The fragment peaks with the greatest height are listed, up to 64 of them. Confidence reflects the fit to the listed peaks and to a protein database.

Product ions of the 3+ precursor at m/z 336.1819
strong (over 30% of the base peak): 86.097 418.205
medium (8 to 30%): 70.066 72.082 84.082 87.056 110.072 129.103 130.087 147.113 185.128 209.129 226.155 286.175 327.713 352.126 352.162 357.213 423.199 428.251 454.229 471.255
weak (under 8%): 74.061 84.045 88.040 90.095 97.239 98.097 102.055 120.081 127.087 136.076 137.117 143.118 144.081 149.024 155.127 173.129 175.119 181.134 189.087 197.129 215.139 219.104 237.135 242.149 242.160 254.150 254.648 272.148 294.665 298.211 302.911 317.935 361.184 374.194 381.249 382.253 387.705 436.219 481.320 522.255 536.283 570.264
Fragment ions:
72.08 immonium V
74.06 immonium T
86.10 immonium L/I
87.06 immonium N
88.04 immonium D
110.07 immonium H
185.13 y1
237.14 b2
286.18 y2
352.16 b3
357.21 y3
361.18 b7^2
423.20 b4
471.26 y4
536.28 b5
Candidates:
* VHDALNATR[+10.0083] (very high)
Formula: C35[13C]6H69N11[15N]4O14; Monoisotopic mass: 1005.5231 Da; Error: +0.8 ppm; Matched intensity: 42%; Bonds covered: 7 of 8; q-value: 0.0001; Protein: Heat shock protein 60A (Hsp60A, O02649); Location: 417-425; Organism: Drosophila melanogaster; Measured neutral mass: 1005.524 Da

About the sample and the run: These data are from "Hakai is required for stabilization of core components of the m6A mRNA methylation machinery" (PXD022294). Sampled organism(s): Drosophila melanogaster. Conditions of this sample: strain: S2R+; material: cells; silac mix: Hakai knockdown (heavy) vs lacZ control knockdown (light), forward. Protein cleavage by trypsin. Acquired on Q Exactive Plus with HCD.